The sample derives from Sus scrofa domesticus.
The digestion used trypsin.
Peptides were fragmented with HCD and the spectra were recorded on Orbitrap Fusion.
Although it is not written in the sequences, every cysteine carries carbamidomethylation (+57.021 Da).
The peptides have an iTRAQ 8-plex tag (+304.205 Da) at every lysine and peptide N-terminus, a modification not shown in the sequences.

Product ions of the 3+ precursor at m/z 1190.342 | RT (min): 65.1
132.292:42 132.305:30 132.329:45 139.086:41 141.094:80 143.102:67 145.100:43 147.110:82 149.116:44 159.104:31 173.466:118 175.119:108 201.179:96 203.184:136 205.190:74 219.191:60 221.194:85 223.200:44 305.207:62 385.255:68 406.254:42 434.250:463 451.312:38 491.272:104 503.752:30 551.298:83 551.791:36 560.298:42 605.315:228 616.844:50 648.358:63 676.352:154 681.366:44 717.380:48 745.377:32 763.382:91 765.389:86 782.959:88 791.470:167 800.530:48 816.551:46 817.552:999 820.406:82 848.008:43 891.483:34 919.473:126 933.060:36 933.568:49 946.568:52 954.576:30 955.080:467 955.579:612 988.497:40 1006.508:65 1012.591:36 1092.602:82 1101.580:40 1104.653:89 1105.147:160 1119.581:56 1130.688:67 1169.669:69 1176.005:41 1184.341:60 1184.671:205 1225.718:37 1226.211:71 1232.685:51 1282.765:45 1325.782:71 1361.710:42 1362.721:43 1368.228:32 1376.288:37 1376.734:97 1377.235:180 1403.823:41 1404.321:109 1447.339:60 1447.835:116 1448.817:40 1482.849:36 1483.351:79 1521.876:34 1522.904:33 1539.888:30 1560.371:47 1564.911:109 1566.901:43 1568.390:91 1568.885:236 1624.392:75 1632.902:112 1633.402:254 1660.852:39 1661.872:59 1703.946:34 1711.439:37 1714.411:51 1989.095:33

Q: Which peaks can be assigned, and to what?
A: 175.119 y1 +R, 385.255 y3 +PL, 817.552 y4 +K, 1130.688 y7 +PTD, 791.470 y11^2, 848.008 y12^2 +L, 955.080 y14^2 +TI, 1012.591 y15^2 +D, 1104.653 y17^2 +AL, 1225.718 y19^2 +LE, 1325.782 y21^2 +SL, 1403.823 y23^2 +GV, 1447.339 y24^2 +S, 1482.849 y25^2 +A, 1539.888 y26^2 +N, 1568.390 y27^2 +G, 434.250 b1 +E, 491.272 b2 +G, 605.315 b3 +N, 676.352 b4 +A, 763.382 b5 +S, 820.406 b6 +G, 919.473 b7 +V, 1006.508 b8 +S, 1119.581 b9 +L, 1232.685 b10 +L, 1361.710 b11 +E, 1660.852 b14 +ALD, 1376.734 b24^2, 800.530 y4-NH3, 1564.911 y11-NH3, 782.959 y11-NH3^2, 946.568 y14-NH3^2, 745.377 b5-H2O, 988.497 b8-H2O, 1101.580 b9-H2O, 1368.228 b24-NH3^2, 1632.902 b26-NH3^2, 406.254 a1, 648.358 a4, 891.483 a7, 1184.341 prec-H2O^3, 1184.671 prec-NH3^3, 955.579 y14^2 M+1, 1105.147 y17^2 M+1, 1226.211 y19^2 M+1, 1362.721 b11 M+1, 1377.235 b24^2 M+1, 1404.321 y23^2 M+1, 1447.835 y24^2 M+1, 1483.351 y25^2 M+1, 1568.885 y27^2 M+1, 1633.402 b26-NH3^2 M+1

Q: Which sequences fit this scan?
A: EGNASGVSLLEALDTILPPTRPTDKPLR - secure

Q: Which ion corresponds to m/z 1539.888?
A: The peak at m/z 1539.888 is y26^2: the last 26 residues (NASGVSLLEALDTILPPTRPTDKPLR), charge 2+.